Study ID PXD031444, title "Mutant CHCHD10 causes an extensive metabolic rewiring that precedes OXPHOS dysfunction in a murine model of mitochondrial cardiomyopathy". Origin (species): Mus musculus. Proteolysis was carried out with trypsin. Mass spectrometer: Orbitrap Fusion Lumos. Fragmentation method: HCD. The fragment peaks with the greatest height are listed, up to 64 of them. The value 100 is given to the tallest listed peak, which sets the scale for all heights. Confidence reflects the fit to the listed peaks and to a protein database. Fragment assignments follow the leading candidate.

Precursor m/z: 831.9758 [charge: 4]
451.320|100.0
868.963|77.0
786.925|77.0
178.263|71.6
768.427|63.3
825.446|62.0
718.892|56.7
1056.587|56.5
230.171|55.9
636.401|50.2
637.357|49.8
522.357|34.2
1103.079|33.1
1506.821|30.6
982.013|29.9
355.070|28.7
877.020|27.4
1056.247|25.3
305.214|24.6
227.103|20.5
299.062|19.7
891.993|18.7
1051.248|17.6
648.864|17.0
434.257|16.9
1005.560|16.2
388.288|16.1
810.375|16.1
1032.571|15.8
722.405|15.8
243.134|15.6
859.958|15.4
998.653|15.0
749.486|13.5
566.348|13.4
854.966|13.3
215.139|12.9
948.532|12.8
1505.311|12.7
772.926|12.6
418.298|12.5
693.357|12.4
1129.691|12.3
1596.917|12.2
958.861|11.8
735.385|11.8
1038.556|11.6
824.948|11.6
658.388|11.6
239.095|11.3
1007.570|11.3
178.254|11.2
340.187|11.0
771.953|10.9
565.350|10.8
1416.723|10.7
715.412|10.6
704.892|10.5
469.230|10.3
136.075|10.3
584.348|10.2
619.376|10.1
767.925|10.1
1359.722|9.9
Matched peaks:
ion	m/z
tag ion	305.21
internal-EPL	340.19
b_1	434.26
y_1	451.32
y_4 2+	565.35
y_2	566.35
b_5 2+	584.35
b_6 2+	648.86
y_5 2+	658.39
y_6 2+	715.41
b_7 2+	722.41
b_4	735.39
y_7 2+	771.95
b_8 2+	786.93
y_9 2+	877.02
b_10 2+	891.99
b_11 2+	948.53
b_16 3+	958.86
y_3	998.65
b_12 2+	1005.56
y_4	1129.69
Proposed peptides: {"(tmtpro)-EATEK(tmtpro)EFEPLLNWMK(tmtpro)DK(tmtpro)": "near certain, 99%"}
Modifications: a TMTpro tag on the N-terminus, a TMTpro tag on K5, a TMTpro tag on K15 and a TMTpro tag on K17 | Error: +4.8 ppm | Share of listed intensity explained: 29% | Bonds covered: 13 of 16 | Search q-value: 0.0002 | Protein's organism: Mus musculus | Observed mass: 3323.874 Da | Stretches of unproven order: A2-E4, P9-L10